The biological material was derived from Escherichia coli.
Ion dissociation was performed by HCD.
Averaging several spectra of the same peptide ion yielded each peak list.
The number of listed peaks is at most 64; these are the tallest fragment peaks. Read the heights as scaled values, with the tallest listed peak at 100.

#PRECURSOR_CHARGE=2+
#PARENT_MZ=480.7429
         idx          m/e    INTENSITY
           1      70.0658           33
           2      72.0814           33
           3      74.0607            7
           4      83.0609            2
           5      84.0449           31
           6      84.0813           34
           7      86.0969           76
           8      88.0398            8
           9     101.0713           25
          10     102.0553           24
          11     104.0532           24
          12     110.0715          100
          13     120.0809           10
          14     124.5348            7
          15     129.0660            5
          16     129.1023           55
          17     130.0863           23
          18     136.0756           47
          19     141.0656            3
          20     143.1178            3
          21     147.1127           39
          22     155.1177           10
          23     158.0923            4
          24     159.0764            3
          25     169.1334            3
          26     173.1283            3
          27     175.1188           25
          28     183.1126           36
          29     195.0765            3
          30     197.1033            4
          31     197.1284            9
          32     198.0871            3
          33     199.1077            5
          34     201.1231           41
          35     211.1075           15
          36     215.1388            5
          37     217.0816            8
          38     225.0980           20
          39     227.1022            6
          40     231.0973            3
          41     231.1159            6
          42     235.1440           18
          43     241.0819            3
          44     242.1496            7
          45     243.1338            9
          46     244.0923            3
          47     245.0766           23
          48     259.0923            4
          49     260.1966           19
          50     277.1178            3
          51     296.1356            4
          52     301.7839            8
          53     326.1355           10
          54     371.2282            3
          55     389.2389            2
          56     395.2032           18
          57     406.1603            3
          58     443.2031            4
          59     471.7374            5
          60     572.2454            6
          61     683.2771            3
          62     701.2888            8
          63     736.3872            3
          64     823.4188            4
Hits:
#1 HSAFEELK [0.99]
PTMs: none | Formula: C43H65N11O14 | Bond coverage: 7 of 7 | Protein: Iron-sulfur cluster carrier protein (mrp, P0AF08) | Protein's organism: Escherichia coli | Stretches of unproven order: none
Labelled peaks: [(147.1127, "y1+"), (260.1966, "y2+"), (389.2389, "y3+"), (736.3872, "y6+"), (823.4188, "y7+"), (225.0980, "b2+"), (296.1356, "b3+"), (443.2031, "b4+"), (572.2454, "b5+"), (701.2888, "b6+"), (129.1023, "y1-H2O+"), (130.0863, "y1-NH3+"), (371.2282, "y3-H2O+"), (683.2771, "b6-H2O+"), (197.1033, "a2+"), (471.7374, "prec-H2O++"), (406.1603, "FEE internal"), (84.0449, "immonium E-H2O"), (84.0813, "immonium K-NH3"), (86.0969, "immonium L/I"), (102.0553, "immonium E"), (110.0715, "immonium H"), (120.0809, "immonium F")]